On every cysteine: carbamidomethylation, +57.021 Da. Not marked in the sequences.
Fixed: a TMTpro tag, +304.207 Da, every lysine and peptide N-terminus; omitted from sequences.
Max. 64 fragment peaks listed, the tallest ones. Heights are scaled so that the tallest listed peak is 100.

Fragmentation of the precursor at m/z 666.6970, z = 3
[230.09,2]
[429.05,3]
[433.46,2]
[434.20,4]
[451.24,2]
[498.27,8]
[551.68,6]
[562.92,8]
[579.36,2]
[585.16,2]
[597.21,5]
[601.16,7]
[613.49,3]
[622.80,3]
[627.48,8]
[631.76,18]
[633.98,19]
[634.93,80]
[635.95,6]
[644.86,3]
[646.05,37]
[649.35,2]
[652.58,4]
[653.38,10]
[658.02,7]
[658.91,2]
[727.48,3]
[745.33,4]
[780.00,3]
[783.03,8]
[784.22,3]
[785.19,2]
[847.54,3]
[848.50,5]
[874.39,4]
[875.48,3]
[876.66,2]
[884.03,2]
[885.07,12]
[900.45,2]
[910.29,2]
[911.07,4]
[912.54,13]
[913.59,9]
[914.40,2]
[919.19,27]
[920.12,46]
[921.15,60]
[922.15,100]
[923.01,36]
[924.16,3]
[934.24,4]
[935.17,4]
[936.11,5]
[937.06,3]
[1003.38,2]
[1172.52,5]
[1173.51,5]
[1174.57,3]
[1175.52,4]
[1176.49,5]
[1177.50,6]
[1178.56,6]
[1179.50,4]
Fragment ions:
b1+: 434.20
b4++: 562.92
b5++: 627.48
y7+: 745.33
y11++: 783.03
y8+: 874.39
y8+ M+1: 875.48
b11++: 912.54
y9+: 1003.38
Sequence: EKEEESLNQGAR, probability 0.90
Mods: only the fixed ones | Chemical formula: C71[13C]14H142N20[15N]4O30 | Calculated monoisotopic mass: 1997.0675 Da | Share of listed intensity explained: 8% | Cleavages seen: 5 of 11 | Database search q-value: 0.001 | Source protein: Sodium/potassium/calcium exchanger 1 (SLC24A1, O60721) | Precursor neutral mass: 1997.069 Da | Order not fixed by the main ion series: K2-E3, S6-A11

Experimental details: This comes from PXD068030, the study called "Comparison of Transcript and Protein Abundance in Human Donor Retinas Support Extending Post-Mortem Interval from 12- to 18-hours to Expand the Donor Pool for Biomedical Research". Species sampled: Homo sapiens. Sample details: material: retina (macular punch inferior to fovea); mixed in multiplex: post-mortem interval 12 h and 18 h, 7 donors; fraction: high pH fraction 20% acetonitrile. Protein cleavage by trypsin. Instrument = Orbitrap Eclipse; fragmentation = CID. The fragment scans are low resolution (about ±0.5 m/z).